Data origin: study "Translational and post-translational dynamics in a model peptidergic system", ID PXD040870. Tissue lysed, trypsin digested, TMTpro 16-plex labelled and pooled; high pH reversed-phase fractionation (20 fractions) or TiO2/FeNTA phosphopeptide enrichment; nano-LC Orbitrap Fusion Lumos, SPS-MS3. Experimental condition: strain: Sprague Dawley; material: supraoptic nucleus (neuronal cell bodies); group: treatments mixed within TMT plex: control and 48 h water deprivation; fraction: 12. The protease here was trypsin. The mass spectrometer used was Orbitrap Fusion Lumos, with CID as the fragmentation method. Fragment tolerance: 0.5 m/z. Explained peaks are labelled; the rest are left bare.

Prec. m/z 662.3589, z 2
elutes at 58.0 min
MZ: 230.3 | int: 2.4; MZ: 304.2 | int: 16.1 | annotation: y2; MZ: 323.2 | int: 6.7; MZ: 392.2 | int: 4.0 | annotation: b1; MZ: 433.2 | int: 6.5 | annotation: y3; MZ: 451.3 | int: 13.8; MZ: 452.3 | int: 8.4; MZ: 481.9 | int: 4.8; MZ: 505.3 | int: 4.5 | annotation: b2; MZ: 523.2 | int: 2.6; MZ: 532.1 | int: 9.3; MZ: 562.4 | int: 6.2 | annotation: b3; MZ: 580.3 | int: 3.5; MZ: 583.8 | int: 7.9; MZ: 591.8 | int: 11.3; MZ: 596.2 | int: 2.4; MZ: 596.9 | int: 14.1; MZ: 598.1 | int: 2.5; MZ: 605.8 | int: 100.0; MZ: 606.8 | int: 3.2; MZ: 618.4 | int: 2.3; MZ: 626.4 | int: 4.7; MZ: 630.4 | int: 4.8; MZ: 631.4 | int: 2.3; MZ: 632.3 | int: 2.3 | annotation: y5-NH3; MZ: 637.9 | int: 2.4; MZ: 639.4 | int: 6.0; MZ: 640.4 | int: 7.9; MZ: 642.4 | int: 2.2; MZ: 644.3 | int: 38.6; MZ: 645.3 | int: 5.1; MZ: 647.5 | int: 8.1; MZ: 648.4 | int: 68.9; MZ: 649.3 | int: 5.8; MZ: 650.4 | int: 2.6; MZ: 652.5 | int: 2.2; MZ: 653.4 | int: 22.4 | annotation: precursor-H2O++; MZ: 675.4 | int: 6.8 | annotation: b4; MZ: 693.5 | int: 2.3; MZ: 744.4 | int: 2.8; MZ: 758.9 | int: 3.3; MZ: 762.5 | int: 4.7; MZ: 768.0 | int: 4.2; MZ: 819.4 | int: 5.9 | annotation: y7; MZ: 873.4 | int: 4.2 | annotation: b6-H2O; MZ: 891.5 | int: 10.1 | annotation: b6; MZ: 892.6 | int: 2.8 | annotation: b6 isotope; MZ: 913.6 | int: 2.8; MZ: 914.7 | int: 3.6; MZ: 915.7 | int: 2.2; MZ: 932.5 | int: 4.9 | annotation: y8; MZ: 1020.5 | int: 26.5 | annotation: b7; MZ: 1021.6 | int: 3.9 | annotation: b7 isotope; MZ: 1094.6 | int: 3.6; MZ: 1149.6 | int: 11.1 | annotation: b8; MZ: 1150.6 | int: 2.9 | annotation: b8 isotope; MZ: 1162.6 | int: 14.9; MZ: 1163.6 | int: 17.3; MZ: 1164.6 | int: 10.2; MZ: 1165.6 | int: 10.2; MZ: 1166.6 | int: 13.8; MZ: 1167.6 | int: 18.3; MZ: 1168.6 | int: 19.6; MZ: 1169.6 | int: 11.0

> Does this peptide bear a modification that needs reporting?
Yes, record a TMTpro tag on the N-terminus.

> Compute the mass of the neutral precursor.
Taking the proton mass 1.00728 off the m/z and then multiplying by 2 gives 1322.703 Da.

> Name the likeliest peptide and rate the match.
[+304.2071]-SLGLSEEER (prob. 99%)

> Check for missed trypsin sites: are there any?
No missed cleavages.

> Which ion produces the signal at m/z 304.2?
That's y2 at m/z 304.2, in other words the last 2 residues (ER), charge 1+.

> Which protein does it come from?
UDP-glucose glycoprotein glucosyltransferase 2 (ENSRNOG00000063112, A0A8I6AAP2), residues 420 to 428 (not unique: other genes encoding it, 1).

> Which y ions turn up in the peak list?
y2, y3, y7 and y8.